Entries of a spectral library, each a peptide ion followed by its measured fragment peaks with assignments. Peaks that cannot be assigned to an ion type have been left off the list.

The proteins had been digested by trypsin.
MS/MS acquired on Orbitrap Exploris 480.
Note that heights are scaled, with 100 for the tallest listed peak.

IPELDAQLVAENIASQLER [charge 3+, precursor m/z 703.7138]
ion at 143.118, 1 <internal VA-CO>
ion at 157.134, 1 <internal IA-CO>
ion at 171.113, 2 <internal VA>
ion at 173.092, 3 <internal AE-CO>
ion at 175.119, 14 <y_1>
ion at 183.149, 2 <a_2>
ion at 185.129, 2 <internal IA>
ion at 200.139, 6 <internal NI-CO>
ion at 201.087, 11 <internal AE>
ion at 211.145, 2 <b_2>
ion at 216.098, 2 <internal SQ>
ion at 226.082, 5 <internal EN-H2O>
ion at 227.103, 3 <internal PE>
ion at 228.134, 2 <internal NI>
ion at 242.150, 1 <internal QL>
ion at 244.093, 5 <internal EN>
ion at 287.135, 4 <y_2-NH3>
ion at 300.156, 2 <internal LDA>
ion at 304.162, 6 <y_2>
ion at 315.130, 11 <internal DAQ>
ion at 339.167, 2 <internal ENI-H2O>
ion at 340.187, 6 <b_3>
ion at 357.178, 2 <internal ENI>
ion at 400.219, 5 <y_3-NH3>
ion at 412.255, 1 <internal AQLV>
ion at 417.246, 7 <y_3>
ion at 428.214, 8 <internal LDAQ>
ion at 453.272, 2 <b_4>
ion at 455.213, 13 <internal PELD>
ion at 526.250, 4 <internal PELDA>
ion at 528.281, 4 <y_4-NH3>
ion at 545.304, 9 <y_4>
ion at 568.298, 7 <b_5>
ion at 611.342, 2 <a_6>
ion at 614.324, 1 <y_5-H2O>
ion at 615.310, 1 <y_5-NH3>
ion at 632.336, 57 <y_5>
ion at 639.334, 7 <b_6>
ion at 654.310, 17 <internal PELDAQ>
ion at 685.362, 4 <y_6-H2O>
ion at 686.350, 4 <y_6-NH3>
ion at 739.400, 8 <a_7>
ion at 749.383, 5 <b_7-H2O>
ion at 767.393, 100 <b_7>
ion at 816.457, 30 <y_7>
ion at 852.483, 8 <a_8>
ion at 862.467, 2 <b_8-H2O>
ion at 863.458, 5 <b_8-NH3>
ion at 880.478, 90 <b_8>
ion at 913.473, 7 <y_8-NH3>
ion at 930.500, 46 <y_8>
ion at 962.523, 3 <b_9-NH3>
ion at 979.545, 51 <b_9>
ion at 1041.534, 2 <y_9-H2O>
ion at 1042.518, 11 <y_9-NH3>
ion at 1050.584, 23 <b_10>
ion at 1059.542, 29 <y_9>
ion at 1112.569, 2 <y_10-H2O>
ion at 1113.554, 24 <y_10-NH3>
ion at 1130.580, 49 <y_10>
ion at 1179.625, 13 <b_11>
ion at 1212.623, 6 <y_11-NH3>
ion at 1229.646, 8 <y_11>
ion at 1276.642, 2 <b_12-NH3>
ion at 1293.670, 21 <b_12>
Est. probability: 99%